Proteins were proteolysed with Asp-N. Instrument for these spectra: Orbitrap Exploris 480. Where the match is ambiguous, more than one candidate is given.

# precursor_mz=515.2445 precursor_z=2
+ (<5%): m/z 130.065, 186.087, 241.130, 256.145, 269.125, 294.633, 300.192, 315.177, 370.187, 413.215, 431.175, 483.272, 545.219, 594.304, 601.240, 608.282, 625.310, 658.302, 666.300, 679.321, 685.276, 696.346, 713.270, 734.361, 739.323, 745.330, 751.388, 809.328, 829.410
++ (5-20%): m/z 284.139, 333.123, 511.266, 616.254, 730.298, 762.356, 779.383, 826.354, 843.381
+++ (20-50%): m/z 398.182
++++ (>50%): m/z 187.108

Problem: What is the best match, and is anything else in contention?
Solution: NAM(+15.99)PWNLPA (very high)

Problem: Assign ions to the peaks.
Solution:
187.11 y2
398.18 internal PWN
511.27 internal PWNL
779.38 b7-CH4SO
333.12 b3
730.30 b6
843.38 b7
826.35 b7-NH3
284.14 internal PW
616.25 b5
256.15 internal PW-CO
300.19 y3
713.27 b6-NH3
666.30 b6-CH4SO
186.09 b2
545.22 internal M(+15.99)PWN
269.13 b3-CH4SO
431.18 internal M(+15.99)PW

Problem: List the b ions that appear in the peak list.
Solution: b2, b3, b5, b6 and b7.

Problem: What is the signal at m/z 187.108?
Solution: m/z 187.108 is due to y2, that is, the last 2 residues (PA), charge 1+.

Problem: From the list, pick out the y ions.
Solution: y2 and y3.